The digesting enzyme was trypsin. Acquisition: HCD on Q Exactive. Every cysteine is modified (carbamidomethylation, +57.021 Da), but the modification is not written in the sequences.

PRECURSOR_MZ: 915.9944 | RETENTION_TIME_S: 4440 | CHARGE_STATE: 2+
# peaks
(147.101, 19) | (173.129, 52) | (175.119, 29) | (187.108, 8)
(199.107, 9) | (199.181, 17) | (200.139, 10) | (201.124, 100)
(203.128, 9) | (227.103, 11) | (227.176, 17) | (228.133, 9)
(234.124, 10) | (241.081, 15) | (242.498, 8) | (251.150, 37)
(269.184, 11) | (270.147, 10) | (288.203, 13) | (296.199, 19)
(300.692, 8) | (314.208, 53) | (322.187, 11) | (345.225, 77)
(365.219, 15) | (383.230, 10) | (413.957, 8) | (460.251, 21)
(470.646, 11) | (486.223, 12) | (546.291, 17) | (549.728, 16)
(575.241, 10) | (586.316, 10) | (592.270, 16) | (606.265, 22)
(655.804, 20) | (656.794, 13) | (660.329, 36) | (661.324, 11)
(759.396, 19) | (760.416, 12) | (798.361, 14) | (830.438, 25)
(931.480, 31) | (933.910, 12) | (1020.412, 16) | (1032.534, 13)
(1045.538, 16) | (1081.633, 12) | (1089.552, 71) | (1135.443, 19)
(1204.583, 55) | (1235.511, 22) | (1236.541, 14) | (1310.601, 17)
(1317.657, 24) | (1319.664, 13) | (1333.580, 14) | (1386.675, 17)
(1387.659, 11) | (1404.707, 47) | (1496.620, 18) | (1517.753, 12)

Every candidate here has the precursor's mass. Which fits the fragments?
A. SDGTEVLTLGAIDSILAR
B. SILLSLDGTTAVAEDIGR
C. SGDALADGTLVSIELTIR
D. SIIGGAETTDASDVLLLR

B

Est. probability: 0.99
Marked peaks: a2 173.13, y1 175.12, internal IL-CO 199.18, b2 201.12, internal IL 227.18, b3-H2O 296.20, b3 314.21, y3 345.23, y4 460.25, y6 660.33, y7 759.40, y8 830.44, y9 931.48, y10 1032.53, y11 1089.55, y12 1204.58, y13 1317.66, y14-H2O 1386.68, y14-NH3 1387.66, y14 1404.71